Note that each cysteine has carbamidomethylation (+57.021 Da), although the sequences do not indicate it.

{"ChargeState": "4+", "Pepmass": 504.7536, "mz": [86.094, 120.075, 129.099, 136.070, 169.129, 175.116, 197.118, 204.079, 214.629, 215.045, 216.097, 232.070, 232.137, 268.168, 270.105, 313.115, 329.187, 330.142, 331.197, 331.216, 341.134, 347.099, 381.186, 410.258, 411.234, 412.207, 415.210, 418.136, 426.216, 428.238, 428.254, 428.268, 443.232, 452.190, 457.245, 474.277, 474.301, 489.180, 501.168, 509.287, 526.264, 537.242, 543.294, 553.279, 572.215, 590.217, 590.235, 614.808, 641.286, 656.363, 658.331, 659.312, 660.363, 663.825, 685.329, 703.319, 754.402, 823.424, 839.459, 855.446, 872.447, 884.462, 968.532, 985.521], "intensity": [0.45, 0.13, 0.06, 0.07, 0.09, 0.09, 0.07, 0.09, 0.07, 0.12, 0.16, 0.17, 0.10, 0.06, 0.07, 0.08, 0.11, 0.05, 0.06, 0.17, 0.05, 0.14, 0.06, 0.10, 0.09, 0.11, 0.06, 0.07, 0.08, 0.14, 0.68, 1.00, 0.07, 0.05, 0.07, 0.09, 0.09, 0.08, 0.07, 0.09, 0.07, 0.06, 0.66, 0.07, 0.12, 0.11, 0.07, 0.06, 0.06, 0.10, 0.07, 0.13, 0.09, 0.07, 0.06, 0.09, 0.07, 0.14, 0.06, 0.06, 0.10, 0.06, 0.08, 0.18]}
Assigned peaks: y1 175.116, y2 232.137, y4 428.268, y5 543.294, y6 656.363, y8 884.462, y9 985.521, b2 232.070, b4 418.136, b5 489.180, b6 590.217, b7 703.319, y4-NH3 411.234, y5-NH3 526.264, b6-H2O 572.215, a2 204.079, internal SQ 216.097, internal TNN 330.142, internal CAD 347.099, imm. L/I 86.094
Interpretation: ACADATLSQITNNIDPVGR
P(correct): 99%
PTMs: only the fixed ones
Formula: C82H138N26O31S
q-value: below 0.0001
Protein match: Guanine nucleotide-binding protein G(I)/G(S)/G(T) subunit beta-1 (GNB1, P62873)
Organism: Homo sapiens

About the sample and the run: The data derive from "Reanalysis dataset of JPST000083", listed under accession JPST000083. Organism(s): Homo sapiens. Experimental condition: strain: 414C2 induced pluripotent stem cell line; material: cells. Proteins were subjected to digestion with trypsin. Acquisition was done on TripleTOF 5600.